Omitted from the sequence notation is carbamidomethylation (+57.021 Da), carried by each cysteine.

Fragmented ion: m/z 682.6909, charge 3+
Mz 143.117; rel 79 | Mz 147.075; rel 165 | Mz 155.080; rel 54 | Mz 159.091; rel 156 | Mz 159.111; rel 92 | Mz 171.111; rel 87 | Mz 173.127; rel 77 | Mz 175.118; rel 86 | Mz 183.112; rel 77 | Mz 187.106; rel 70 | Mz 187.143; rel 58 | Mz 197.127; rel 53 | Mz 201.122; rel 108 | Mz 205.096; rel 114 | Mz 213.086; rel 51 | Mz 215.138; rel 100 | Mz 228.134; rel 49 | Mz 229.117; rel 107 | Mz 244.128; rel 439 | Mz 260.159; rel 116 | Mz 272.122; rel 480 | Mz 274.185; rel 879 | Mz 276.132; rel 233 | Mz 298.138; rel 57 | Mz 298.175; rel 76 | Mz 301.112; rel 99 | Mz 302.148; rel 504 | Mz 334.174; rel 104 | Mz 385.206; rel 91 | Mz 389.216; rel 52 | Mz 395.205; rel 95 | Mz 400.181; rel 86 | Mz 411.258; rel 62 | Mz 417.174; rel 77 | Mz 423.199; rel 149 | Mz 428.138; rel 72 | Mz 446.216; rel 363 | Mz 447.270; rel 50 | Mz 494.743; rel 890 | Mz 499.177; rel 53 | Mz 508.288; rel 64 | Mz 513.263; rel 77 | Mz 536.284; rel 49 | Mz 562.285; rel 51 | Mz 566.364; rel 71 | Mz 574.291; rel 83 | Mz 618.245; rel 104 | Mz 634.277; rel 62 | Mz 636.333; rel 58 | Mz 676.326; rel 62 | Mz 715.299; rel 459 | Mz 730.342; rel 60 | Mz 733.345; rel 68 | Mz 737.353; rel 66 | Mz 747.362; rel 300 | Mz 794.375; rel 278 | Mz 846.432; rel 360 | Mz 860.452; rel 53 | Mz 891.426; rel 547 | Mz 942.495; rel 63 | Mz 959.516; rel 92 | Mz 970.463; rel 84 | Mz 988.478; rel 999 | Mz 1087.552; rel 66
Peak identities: 175.12 = y_1 +R, 274.19 = y_2 +V, 389.22 = y_3 +D, 574.29 = y_5 +GQ, 737.35 = y_6 +Y, 794.38 = y_7 +G, 891.43 = y_8 +P, 446.22 = y_8^2, 988.48 = y_9 +P, 494.74 = y_9^2, 1087.55 = y_10 +V, 171.11 = b_2 +VA, 334.17 = b_3 +Y, 562.29 = b_5 +ID, 747.36 = b_7 +GQ, 846.43 = b_8 +V, 959.52 = b_9 +L, 970.46 = y_9-H2O, 730.34 = b_7-NH3, 942.50 = b_9-NH3, 143.12 = a_2, 155.08 = int. PG, 197.13 = int. VP, 201.12 = int. ID-CO, 228.13 = int. QV, 229.12 = int. ID, 301.11 = int. DGQ, 400.18 = int. DGQV, 618.25 = int. PGYGQD
Assignment: VAYIDGQVLVPPGYGQDVR [99%]
Modified residues: none; Explained intensity: 58%; Bonds covered: 14 of 18; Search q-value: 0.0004; Taxon: Homo sapiens; Order taken from the database: V1-A2, I4-D5, G6-Q7, G15-Q16

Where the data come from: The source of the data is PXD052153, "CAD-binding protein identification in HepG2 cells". The analysed material came from Homo sapiens. The sample: strain: HepG2; material: cell lysate; genotype: stable expression of FLAG-tagged CAD; treatment: pull-down with bait FLAG-CAD; extract: anti-FLAG M2 affinity purification, on-bead tryptic digest. The sample was digested using trypsin. Acquisition: HCD on Q Exactive.